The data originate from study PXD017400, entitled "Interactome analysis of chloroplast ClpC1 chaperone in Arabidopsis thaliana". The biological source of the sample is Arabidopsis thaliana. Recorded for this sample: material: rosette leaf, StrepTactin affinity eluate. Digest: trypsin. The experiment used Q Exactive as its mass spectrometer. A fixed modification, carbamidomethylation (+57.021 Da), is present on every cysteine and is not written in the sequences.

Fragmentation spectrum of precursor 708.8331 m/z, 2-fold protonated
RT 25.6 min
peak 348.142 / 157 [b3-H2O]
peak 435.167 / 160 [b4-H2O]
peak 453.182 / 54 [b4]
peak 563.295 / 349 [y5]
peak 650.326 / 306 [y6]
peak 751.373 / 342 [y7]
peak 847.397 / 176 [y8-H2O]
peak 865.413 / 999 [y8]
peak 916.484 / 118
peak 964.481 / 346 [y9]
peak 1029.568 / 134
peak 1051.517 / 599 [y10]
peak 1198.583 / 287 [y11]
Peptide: MSFSVNTSPFSGR [99%]
Modifications: none
Formula: C61H93N17O20S
Share of listed intensity explained: 94%
Bond coverage: 7 of 12
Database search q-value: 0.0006
Neutral mass: 1415.652 Da
Order taken from the database: M1-S2, P9-R13